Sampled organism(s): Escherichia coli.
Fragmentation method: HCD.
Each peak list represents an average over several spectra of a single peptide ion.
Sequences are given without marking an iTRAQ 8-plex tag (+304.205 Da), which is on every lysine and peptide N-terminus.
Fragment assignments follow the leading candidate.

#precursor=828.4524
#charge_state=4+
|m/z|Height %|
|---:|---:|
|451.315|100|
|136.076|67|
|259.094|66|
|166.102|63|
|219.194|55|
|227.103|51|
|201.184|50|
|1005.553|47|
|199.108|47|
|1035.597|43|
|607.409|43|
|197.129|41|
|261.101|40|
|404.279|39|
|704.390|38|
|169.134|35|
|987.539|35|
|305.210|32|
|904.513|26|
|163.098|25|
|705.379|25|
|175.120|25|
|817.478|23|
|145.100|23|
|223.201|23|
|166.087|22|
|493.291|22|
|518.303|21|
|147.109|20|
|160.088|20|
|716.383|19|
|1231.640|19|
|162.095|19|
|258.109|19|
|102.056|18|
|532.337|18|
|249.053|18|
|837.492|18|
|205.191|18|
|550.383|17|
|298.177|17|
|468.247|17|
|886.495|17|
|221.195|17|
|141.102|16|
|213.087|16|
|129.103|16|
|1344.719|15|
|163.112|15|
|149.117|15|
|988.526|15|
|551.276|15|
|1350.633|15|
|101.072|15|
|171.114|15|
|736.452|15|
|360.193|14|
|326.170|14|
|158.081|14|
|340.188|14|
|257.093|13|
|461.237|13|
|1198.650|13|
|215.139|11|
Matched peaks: y_1+ = 451.315, imm Y = 136.076, b_7+ = 1005.553, y_7+ = 1035.597, y_3+ = 607.409, b_1+ = 404.279, b_4+ = 704.390, b_7-H2O+ = 987.539, tag ion = 305.210, b_6+ = 904.513, b_5+ = 817.478, y_7++ = 518.303, b_9+ = 1231.640, imm E = 102.056, b_2+ = 532.337, y_5+ = 837.492, y_2+ = 550.383, internal TPV = 298.177, internal PELQ = 468.247, b_6-H2O+ = 886.495, b_10+ = 1344.719, b_7-NH3+ = 988.526, imm Q = 101.072, y_4+ = 736.452, internal PVY = 360.193, internal PEL = 340.188, internal TPVY = 461.237, y_8+ = 1198.650
Peptide candidates:
#1 VQGDLSTPELQETLTPVYPTTEGVK, near certain
Theoretical neutral mass: 3309.7805 Da | Explained intensity: 45% | From protein: ATP-dependent DNA helicase RecG (recG, P24230) | Order taken from the database: G3-D4, P8-E9, Q11-V17, P19-T20